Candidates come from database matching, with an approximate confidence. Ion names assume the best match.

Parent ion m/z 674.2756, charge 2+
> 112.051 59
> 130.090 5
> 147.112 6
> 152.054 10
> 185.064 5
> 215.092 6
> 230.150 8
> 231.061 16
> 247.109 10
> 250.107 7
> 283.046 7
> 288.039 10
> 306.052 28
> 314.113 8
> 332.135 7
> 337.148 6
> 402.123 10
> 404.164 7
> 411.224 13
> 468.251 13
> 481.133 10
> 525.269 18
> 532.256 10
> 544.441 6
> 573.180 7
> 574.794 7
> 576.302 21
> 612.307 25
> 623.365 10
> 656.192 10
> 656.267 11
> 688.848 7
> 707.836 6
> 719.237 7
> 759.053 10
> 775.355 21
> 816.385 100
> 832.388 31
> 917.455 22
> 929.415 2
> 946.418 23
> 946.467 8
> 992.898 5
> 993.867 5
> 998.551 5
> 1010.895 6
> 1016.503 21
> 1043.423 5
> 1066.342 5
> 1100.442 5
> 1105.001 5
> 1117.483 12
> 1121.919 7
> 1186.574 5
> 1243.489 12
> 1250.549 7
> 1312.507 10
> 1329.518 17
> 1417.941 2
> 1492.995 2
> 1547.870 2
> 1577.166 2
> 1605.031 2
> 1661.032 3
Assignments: y1 = 147.112 | y2-H2O = 230.150 | b2 = 231.061 | b4 = 402.123 | y3 = 411.224 | y4 = 468.251 | y5 = 525.269 | b6 = 573.180 | y6 = 612.307 | b7-NH3 = 719.237 | y7 = 775.355 | y8 = 832.388 | y9-NH3 = 929.415 | y9 = 946.418 | y10-NH3 = 1043.423 | y11 = 1117.483
Likeliest peptide: DDGNNGYSGGYTK - 99%
Mods: none | Chemical formula: C55H78N16O24 | Precursor error: -0.6 ppm | Matched intensity: 29% | Backbone bonds with an ion: 9 of 12 | Residues the ladder does not order: G3-N4, Y11-T12

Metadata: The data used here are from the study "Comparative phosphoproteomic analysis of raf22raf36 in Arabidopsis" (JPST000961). The sample was taken from Arabidopsis thaliana. Peptides were generated by digestion with trypsin. Analysis was carried out on TripleTOF 5600.